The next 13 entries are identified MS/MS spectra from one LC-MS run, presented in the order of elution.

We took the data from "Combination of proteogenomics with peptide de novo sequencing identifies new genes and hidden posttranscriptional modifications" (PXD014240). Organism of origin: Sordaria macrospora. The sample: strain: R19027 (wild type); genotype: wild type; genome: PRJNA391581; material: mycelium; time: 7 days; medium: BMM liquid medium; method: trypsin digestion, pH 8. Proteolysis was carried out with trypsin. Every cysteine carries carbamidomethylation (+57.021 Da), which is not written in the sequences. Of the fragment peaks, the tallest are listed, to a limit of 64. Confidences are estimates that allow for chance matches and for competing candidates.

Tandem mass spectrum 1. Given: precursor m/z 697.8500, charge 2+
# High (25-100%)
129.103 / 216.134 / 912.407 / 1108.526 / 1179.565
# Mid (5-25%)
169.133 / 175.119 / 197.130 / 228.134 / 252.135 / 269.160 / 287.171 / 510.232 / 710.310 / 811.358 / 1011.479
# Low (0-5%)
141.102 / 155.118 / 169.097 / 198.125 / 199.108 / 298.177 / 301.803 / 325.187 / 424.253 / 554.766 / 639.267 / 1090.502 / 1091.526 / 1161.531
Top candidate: SKAPVTTAEYGDR [0.99]
Ion assignments: y10 at 1108.526, y8 at 912.407, y11 at 1179.565, b2 at 216.134, b3 at 287.171, b3-H2O at 269.160, y7 at 811.358, y9 at 1011.479, int PV-CO at 169.133, y6 at 710.310, int PV at 197.130, y4 at 510.232, y1 at 175.119, y5 at 639.267, b2-NH3 at 199.108, int AP at 169.097, y10++ at 554.766, int PVT at 298.177, b2-H2O at 198.125, int AP-CO at 141.102

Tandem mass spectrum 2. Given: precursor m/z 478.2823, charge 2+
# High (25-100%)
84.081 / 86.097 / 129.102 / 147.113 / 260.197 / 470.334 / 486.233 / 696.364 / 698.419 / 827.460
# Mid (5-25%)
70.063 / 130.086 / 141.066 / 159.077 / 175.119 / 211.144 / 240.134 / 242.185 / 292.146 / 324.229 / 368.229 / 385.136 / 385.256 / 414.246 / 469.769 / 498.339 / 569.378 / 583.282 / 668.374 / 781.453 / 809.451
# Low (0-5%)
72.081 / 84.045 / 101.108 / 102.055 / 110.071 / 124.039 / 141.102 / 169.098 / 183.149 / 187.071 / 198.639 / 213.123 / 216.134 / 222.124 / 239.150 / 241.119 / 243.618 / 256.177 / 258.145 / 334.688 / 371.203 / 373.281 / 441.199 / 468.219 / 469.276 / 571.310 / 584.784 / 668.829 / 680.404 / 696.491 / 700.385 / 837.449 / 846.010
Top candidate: VRDDPLLK [0.98]
Ion assignments: b4 at 486.233, y1-H2O at 129.102, Imm-K-NH3 at 84.081, Imm-L/I at 86.097, b6 at 696.364, y4 at 470.334, y1 at 147.113, y2 at 260.197, b7 at 809.451, y1-NH3 at 130.086, b5 at 583.282, int PL at 211.144, Imm-P at 70.063, a7 at 781.453, a6 at 668.374, precursor-NH3++ at 469.769, b5++ at 292.146, y2-H2O at 242.185, int PLL at 324.229, Imm-K at 101.108, b3 at 371.203, b2-NH3 at 239.150, int PL-CO at 183.149, Imm-V at 72.081, y3 at 373.281, b4++ at 243.618, y6 at 700.385, b2 at 256.177, precursor-H2O++ at 469.276, b4-H2O at 468.219, int DDPL at 441.199

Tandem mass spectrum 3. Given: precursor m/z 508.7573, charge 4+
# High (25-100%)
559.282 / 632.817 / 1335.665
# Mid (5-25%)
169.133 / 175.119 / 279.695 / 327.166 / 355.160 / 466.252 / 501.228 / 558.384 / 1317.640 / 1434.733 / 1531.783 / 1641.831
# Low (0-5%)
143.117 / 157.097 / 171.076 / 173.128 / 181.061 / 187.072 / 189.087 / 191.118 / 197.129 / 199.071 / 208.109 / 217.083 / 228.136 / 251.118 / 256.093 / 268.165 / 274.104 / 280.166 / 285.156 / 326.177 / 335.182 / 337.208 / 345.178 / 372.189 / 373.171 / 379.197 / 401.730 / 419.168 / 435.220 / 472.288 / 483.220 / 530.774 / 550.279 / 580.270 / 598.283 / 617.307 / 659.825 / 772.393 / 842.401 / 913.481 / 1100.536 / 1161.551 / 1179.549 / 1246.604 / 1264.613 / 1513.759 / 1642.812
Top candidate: ESGVQPVAFGEEEDKVRR [0.99]
Ion assignments: y11 at 1335.665, y10++ at 632.817, y9++ at 559.282, y13 at 1531.783, y14-H2O at 1641.831, y12 at 1434.733, int PV-CO at 169.133, b4-H2O at 355.160, y1 at 175.119, b5 at 501.228, y4 at 558.384, y11-H2O at 1317.640, y4++ at 279.695, y7++ at 466.252, b5-H2O at 483.220, y9-NH3 at 1100.536, y14-NH3 at 1642.812, int PV at 197.129, y10-H2O at 1246.604, b2-H2O at 199.071, y6++ at 401.730, b4 at 373.171, int SGVQ at 372.189, b6 at 598.283, y8++ at 530.774, int PVA at 268.165, int GV at 157.097, b3 at 274.104, a4 at 345.178, y11-NH3++ at 659.825, int GVQ at 285.156, y5++ at 337.208, y9-H2O++ at 550.279, b6-H2O at 580.270, y13-H2O at 1513.759, b16-H2O++ at 842.401, b3-H2O at 256.093, int VQ at 228.136, int GE at 187.072, y7-H2O at 913.481, b2 at 217.083, y10 at 1264.613, a2 at 189.087

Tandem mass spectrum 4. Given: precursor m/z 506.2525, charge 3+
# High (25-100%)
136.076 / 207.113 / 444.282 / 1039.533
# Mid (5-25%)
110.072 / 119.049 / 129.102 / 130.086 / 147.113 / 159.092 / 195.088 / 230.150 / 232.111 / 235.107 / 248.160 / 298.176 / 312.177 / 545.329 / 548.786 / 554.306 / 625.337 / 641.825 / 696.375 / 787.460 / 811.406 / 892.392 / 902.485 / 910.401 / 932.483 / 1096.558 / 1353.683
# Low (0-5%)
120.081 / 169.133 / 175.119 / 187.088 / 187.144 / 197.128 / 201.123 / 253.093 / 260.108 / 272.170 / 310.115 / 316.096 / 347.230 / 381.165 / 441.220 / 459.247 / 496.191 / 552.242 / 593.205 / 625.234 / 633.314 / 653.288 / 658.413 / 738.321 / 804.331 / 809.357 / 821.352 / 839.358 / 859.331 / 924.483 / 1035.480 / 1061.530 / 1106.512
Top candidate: YAWGHDELTPVTK [0.99]
Ion assignments: Imm-Y at 136.076, a2 at 207.113, y9 at 1039.533, y4 at 444.282, y2 at 248.160, y12 at 1353.683, y8 at 902.485, y1-H2O at 129.102, y10++ at 548.786, Imm-W at 159.092, Imm-H at 110.072, y1 at 147.113, b2 at 235.107, y11++ at 641.825, y10 at 1096.558, y5 at 545.329, y1-NH3 at 130.086, y7 at 787.460, int GH at 195.088, y2-H2O at 230.150, int TPV at 298.176, y11-NH3++ at 633.314, int PV-CO at 169.133, y6 at 658.413, int PV at 197.128, int HD at 253.093, int WGH at 381.165, int WGHD at 496.191, int VT at 201.123, y3 at 347.230, int GHD at 310.115, b7 at 859.331

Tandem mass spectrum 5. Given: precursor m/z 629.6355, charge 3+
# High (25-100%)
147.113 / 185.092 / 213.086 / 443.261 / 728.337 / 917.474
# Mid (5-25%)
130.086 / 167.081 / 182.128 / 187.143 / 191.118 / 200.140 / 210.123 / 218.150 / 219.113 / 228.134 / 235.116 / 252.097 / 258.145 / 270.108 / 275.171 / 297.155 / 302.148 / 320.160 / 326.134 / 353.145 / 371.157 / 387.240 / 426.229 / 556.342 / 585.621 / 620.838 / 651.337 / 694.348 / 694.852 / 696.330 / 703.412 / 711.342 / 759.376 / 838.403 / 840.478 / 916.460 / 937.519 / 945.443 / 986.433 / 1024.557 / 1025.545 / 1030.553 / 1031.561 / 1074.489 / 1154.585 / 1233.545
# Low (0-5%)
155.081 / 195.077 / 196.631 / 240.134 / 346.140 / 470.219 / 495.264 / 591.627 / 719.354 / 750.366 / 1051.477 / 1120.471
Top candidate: DPGTESFESPHFIPAQK [0.99]
Ion assignments: y4 at 443.261, a2 at 185.092, b2 at 213.086, y1 at 147.113, y8 at 937.519, b3 at 270.108, y6 at 703.412, y5 at 556.342, y7 at 840.478, y1-NH3 at 130.086, y2-NH3 at 258.145, int PAQ at 297.155, b3-H2O at 252.097, b4-H2O at 353.145, b4 at 371.157, y2 at 275.171, int PH at 235.116, y4-NH3 at 426.229, y9 at 1024.557, y12++ at 694.348, y13-NH3++ at 750.366, b2-H2O at 195.077, int PG at 155.081

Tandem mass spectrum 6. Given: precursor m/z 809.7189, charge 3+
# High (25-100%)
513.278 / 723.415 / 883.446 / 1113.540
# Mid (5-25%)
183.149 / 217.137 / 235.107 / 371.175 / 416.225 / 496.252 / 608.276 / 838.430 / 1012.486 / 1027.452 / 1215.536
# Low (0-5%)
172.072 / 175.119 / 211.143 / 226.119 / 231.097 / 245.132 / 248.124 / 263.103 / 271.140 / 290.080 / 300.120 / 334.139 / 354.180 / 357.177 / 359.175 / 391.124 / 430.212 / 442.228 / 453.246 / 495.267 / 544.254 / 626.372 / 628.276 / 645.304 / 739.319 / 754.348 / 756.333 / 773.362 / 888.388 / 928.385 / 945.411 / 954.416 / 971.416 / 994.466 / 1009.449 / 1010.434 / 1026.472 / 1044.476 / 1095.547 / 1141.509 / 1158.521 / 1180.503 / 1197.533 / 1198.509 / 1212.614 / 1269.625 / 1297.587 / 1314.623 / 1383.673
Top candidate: MLNANTQDGVNGVTECPIPPGSR [0.99]
Ion assignments: y5 at 513.278, y7 at 723.415, y10 at 1113.540, y8 at 883.446, y9 at 1012.486, y4 at 416.225, int CPI at 371.175, b12 at 1215.536, a2 at 217.137, int PI-CO at 183.149, y5-NH3 at 496.252, b10-NH3 at 1027.452, b3 at 359.175, b10 at 1044.476, int TE at 231.097, b2 at 245.132, y8++ at 442.228, b12-NH3 at 1198.509, y12 at 1269.625, b8 at 888.388, y13 at 1383.673, b4 at 430.212, b13 at 1314.623, b5 at 544.254, y5-H2O at 495.267, b13-NH3 at 1297.587, b9 at 945.411, b6 at 645.304, b10-H2O at 1026.472, b9-NH3 at 928.385, b7 at 773.362, b11 at 1158.521, int GVN at 271.140, b7-NH3 at 756.333, b6-NH3 at 628.276, y1 at 175.119, int PI at 211.143, y11 at 1212.614, int NG at 172.072, int EC at 290.080, b12-H2O at 1197.533

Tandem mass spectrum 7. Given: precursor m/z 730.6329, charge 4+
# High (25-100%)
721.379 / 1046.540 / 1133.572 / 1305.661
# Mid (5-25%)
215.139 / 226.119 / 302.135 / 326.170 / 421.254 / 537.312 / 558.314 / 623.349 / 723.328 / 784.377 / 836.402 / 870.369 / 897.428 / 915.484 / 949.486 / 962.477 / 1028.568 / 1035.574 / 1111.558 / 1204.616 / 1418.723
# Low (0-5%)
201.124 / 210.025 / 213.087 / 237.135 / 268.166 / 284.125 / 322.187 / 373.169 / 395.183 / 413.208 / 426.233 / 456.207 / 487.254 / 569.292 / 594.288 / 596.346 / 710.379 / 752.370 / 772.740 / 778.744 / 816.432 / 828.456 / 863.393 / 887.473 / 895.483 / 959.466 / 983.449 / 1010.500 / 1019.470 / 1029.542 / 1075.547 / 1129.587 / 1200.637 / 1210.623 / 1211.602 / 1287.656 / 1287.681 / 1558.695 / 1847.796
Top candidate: ATAETLSDVKDKEIITASPLDYHVFR [0.90]
Ion assignments: y8 at 1046.540, y9 at 1133.572, y11 at 1305.661, y5 at 721.379, y10 at 1204.616, y6 at 836.402, y4 at 558.314, b3-H2O at 226.119, y7 at 949.486, int TAE at 302.135, int TL at 215.139, y3 at 421.254, int PLD at 326.170, y2 at 322.187, y11-H2O at 1287.656, int TAE-H2O at 284.125, int HV at 237.135, y10-NH3++ at 594.288, int LS at 201.124, b6-H2O at 569.292, b4 at 373.169, b5-H2O at 456.207

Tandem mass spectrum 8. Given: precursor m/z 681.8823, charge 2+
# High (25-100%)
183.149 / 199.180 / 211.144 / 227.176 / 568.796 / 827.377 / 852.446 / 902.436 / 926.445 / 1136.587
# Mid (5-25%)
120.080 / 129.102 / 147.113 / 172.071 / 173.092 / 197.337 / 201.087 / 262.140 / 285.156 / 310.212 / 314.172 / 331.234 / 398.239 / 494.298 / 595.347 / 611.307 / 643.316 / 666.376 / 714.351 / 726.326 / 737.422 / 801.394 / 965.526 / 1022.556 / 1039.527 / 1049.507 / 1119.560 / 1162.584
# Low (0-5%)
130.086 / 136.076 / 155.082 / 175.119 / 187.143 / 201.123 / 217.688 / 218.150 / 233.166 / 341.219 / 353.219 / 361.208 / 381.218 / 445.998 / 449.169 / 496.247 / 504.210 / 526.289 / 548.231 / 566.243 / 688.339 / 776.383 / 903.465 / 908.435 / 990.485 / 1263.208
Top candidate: LINGIDAATYLAK [0.99]
Ion assignments: a2 at 199.180, y11 at 1136.587, y8 at 852.446, y11++ at 568.796, b2 at 227.176, y10 at 1022.556, y7 at 737.422, int ING at 285.156, b4 at 398.239, y9 at 965.526, y1 at 147.113, y6 at 666.376, y11-NH3 at 1119.560, int NG at 172.071, y4 at 494.298, int AT at 173.092, y3 at 331.234, y1-H2O at 129.102, y5 at 595.347, Imm-Y at 136.076, y2 at 218.150, y1-NH3 at 130.086, y2-NH3 at 201.123, b3 at 341.219, b4-NH3 at 381.218, int AT-H2O at 155.082

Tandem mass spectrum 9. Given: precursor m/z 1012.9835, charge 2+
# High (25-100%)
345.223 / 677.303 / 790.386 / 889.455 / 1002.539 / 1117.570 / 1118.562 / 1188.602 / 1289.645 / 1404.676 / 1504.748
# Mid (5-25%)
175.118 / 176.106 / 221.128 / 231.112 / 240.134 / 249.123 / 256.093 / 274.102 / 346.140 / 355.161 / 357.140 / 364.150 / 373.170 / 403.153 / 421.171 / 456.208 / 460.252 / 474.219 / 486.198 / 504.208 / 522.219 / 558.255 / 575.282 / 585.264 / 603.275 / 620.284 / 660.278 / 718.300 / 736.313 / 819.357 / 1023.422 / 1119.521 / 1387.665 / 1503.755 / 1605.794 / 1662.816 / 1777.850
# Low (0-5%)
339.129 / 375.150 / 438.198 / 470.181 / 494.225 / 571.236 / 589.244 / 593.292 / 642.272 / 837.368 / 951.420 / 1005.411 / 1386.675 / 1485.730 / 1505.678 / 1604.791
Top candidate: FTDGTVDTADIVIGCDGIR [0.99]
Ion assignments: y6 at 677.303, y13 at 1404.676, y8 at 889.455, y7 at 790.386, y11 at 1188.602, y12 at 1289.645, y3 at 345.223, y9 at 1002.539, y10 at 1117.570, b5-H2O at 504.208, b6-H2O at 603.275, y14 at 1503.755, int TDG at 274.102, a2 at 221.128, b2 at 249.123, b14-H2O at 1387.665, int TDG-H2O at 256.093, y1 at 175.118, b5 at 522.219, y5 at 620.284, y15 13C at 1605.794, b3-H2O at 346.140, b10 at 1023.422, b7-H2O at 718.300, b3 at 364.150, b7 at 736.313, y6-NH3 at 660.278, b2-H2O at 231.112, y4 at 460.252, b8-H2O at 819.357, b4 at 421.171, int DGTV at 373.170, b10-H2O at 1005.411, y15 at 1604.791, y14-H2O at 1485.730, a5 at 494.225, int TDGT at 375.150, y13-H2O at 1386.675, b8 at 837.368

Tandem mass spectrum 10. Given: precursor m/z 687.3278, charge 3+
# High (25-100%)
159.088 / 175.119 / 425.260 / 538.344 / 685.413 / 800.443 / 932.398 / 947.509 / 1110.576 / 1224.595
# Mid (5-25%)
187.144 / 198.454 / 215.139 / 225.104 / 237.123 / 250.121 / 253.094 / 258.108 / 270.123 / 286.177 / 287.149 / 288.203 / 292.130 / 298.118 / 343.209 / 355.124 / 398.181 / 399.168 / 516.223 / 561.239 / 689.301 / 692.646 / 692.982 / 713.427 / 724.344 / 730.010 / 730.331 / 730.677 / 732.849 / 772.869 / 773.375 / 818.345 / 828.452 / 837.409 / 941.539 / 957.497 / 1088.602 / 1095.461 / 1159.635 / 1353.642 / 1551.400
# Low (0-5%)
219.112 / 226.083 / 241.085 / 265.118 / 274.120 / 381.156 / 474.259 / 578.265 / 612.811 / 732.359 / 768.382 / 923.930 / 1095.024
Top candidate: QWTYQENYFDFIHLR [0.99]
Ion assignments: y7 at 947.509, y6 at 800.443, y5 at 685.413, y3 at 425.260, y8 at 1110.576, b7-H2O at 932.398, y4 at 538.344, y9 at 1224.595, y1 at 175.119, y2 at 288.203, b8-H2O at 1095.461, int TY-CO at 237.123, a2 at 287.149, b3-NH3 at 399.168, y10 at 1353.642, b6-H2O at 818.345, b2-NH3 at 298.118, b5-H2O at 689.301, int YQ at 292.130, y11-NH3++ at 732.849, int QE at 258.108, y5++ at 343.209, b3-H2O at 398.181, b4-H2O at 561.239, int TY at 265.118, y7++ at 474.259, y11-H2O++ at 732.359, y9++ at 612.811

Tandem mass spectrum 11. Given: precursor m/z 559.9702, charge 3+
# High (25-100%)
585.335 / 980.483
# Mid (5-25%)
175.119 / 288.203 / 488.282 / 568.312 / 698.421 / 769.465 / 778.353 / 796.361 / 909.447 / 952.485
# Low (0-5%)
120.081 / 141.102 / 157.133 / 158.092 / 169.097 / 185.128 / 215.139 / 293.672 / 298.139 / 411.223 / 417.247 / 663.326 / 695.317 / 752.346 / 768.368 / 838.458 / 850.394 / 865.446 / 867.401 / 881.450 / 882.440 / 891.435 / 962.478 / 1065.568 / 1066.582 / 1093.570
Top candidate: DFREFTIALPAEIR [0.99]
Ion assignments: y5 at 585.335, b8 at 980.483, b6 at 796.361, y2 at 288.203, b7 at 909.447, b6-H2O at 778.353, y4 at 488.282, y7 at 769.465, y6 at 698.421, y1 at 175.119, a8 at 952.485, y5-NH3 at 568.312, int PAE at 298.139, b9 at 1093.570, Imm-F at 120.081, a7 at 881.450, y3 at 417.247, a9 at 1065.568, int PA at 169.097, int IA-CO at 157.133, b5 at 695.317, a6 at 768.368, int LPAE at 411.223, int PA-CO at 141.102, b8-H2O at 962.478, y1-NH3 at 158.092, int IA at 185.128, int TI at 215.139, b7-H2O at 891.435

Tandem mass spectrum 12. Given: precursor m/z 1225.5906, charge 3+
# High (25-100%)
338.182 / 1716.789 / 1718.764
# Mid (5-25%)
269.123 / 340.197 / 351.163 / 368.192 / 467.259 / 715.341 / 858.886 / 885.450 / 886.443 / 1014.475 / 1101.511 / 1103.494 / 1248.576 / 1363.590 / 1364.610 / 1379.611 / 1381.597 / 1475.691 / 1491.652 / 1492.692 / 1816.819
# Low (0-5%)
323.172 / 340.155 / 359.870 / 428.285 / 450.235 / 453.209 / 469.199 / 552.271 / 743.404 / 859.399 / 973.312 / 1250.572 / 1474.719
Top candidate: SLEDYGPGGQVLYLPNGVVPQQDFSEGLYVDYR [0.90]
Ion assignments: y14 at 1716.789, y2 at 338.182, b14 at 1492.692, int PNGV at 368.192, y10 at 1248.576, b13 at 1379.611, int PNGVV at 467.259, int PNG at 269.123, y14++ at 858.886, y5 at 715.341, y8 at 1014.475, y7 at 885.450, y12 at 1491.652, b14-NH3 at 1475.691, y11 at 1363.590, y9 at 1101.511, b11 at 1103.494, y4 at 552.271, b14-H2O at 1474.719, int PQQD at 469.199, y3 at 453.209

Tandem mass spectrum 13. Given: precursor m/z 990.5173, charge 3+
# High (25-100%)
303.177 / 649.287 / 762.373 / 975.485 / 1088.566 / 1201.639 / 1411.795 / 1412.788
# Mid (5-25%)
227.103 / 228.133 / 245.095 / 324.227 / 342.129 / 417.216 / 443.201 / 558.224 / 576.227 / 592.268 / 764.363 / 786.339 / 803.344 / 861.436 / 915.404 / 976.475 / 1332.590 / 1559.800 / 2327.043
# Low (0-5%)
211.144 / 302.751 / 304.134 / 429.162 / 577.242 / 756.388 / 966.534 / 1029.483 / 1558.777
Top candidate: NIPEDSFPEILGVM[+15.9949]PILLNVLGSSDQR [0.90]
Ion assignments: y6 at 649.287, y7 at 762.373, y2 at 303.177, y11 at 1201.639, y10 at 1088.566, y13 at 1411.795, y9 at 975.485, int PED at 342.129, y8 at 861.436, y5 at 592.268, int PE at 227.103, b2 at 228.133, int PIL at 324.227, int PEDSF at 576.227, int M[+15.9949]P at 245.095, int LGVM[+15.9949] at 417.216, b7-NH3 at 786.339, int GVM[+15.9949] at 304.134, int PEDS at 429.162, int IP at 211.144